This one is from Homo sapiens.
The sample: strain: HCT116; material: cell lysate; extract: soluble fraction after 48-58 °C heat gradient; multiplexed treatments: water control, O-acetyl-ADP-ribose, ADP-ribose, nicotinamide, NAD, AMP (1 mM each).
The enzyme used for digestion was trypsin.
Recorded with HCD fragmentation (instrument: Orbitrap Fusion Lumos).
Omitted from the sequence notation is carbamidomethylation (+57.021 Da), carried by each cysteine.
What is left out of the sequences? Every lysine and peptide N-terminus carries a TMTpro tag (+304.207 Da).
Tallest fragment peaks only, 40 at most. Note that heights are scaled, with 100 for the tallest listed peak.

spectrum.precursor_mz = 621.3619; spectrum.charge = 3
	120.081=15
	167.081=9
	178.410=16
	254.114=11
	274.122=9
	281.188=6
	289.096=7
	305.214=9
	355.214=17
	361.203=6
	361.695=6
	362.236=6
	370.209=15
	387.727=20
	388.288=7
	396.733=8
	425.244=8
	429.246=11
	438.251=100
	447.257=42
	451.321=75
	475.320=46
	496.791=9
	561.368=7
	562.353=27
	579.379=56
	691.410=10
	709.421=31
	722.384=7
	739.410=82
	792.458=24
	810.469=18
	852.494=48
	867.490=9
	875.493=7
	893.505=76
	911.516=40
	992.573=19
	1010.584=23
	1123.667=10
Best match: GIFSTTVLCQK (99%)
Monoisotopic mass: 1861.0629 Da | Precursor mass error: +0.5 ppm | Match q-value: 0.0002 | Protein match: Large neutral amino acids transporter small subunit 1 (SLC7A5, Q01650) | Species: Homo sapiens | Specificity: one end was not made by the enzyme | Residues whose order the peaks leave open: F3-S4
Peak assignments: 451.32: y1 +K, 579.38: y2 +Q, 739.41: y3 +C, 370.21: y3²⁺, 852.49: y4 +L, 362.24: b1 +G, 475.32: b2 +I, 709.42: b4 +FS, 810.47: b5 +T, 911.52: b6 +T, 1010.58: b7 +V, 1123.67: b8 +L, 561.37: y2-H2O, 562.35: y2-NH3, 722.38: y3-NH3, 361.70: y3-NH3²⁺, 691.41: b4-H2O, 792.46: b5-H2O, 893.51: b6-H2O, 992.57: b7-H2O, 274.12: internal LC, 289.10: internal CQ, 120.08: imm F, 305.21: intact tag